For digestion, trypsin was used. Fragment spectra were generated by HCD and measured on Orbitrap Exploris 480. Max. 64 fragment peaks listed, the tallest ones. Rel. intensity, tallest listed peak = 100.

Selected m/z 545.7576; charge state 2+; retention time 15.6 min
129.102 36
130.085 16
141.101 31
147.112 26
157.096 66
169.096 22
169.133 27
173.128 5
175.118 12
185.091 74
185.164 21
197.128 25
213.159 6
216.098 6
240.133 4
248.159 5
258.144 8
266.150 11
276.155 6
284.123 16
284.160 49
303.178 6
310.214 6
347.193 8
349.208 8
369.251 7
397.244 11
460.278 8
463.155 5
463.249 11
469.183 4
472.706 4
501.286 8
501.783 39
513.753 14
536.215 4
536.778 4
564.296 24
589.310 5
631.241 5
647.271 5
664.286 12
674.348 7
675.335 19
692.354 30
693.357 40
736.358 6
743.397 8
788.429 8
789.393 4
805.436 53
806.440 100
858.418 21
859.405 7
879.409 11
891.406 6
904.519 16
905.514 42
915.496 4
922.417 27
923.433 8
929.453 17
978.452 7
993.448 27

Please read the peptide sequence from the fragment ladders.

Precursor record: m/z 545.7576 | charge 2+ | neutral mass 1089.501 Da.

The y series goes from the C-terminus, and its starting value is water plus a proton (19.018):
y1 147.112: +128.094 = K
y2 276.155: +129.043 = E
y3 347.193: +71.038 = A
y4 460.278: +113.085 = L/I
y5 589.310: +129.032 = E
y6 736.358: +147.048 = M(+15.99)
y8 922.417: +186.059 = a gap (could be A + D, or E + G, in either order)
y9 993.448: +71.031 = A
Difference between MH+ and the last y ion: 97.06 = P

b ladder (N-terminus first), start = proton (1.007):
b2 169.096: +168.089 = a gap (could be A + P, in either order)
b3 284.123: +115.027 = D
b(n) 631.241: +347.118 = residues not identified by this step

Across the two ladders, b 284.123 to the complement of y 736.358: 71.03 = A

The matched peptide is PADAM[Oxidation]ELAEK, calculated mass 1089.501 Da. Note that the steps do not separate L from I.

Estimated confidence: 0.99
Fragment annotation: 129.10 is y1-18 | 130.09 is y1-17 | 141.10 is a2 | 147.11 is y1 | 169.10 is b2 | 258.14 is y2-18 | 276.16 is y2 | 284.12 is b3 | 347.19 is y3 | 460.28 is y4 | 589.31 is y5 | 631.24 is b6 | 736.36 is y6 | 743.40 is y7-64 | 789.39 is y7-18 | 858.42 is y8-64 | 922.42 is y8 | 929.45 is y9-64 | 993.45 is y9